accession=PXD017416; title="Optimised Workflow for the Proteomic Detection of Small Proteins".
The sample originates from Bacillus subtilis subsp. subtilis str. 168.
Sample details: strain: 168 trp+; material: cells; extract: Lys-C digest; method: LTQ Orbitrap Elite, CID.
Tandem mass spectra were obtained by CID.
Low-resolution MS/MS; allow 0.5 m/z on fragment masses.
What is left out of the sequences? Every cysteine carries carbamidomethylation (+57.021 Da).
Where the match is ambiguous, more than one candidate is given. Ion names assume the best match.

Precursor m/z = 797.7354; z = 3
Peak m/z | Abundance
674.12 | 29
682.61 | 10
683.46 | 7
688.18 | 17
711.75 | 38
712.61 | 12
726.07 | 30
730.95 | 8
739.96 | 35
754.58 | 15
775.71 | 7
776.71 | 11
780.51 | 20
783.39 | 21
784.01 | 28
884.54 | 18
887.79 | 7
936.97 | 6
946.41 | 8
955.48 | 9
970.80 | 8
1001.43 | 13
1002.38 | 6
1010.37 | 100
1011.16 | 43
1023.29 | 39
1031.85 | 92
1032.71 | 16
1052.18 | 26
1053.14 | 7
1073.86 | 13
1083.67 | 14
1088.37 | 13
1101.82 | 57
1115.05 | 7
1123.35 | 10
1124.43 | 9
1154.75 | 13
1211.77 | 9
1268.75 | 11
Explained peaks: nothing assigned
Assignment: unknown
Measured neutral mass: 2390.184 Da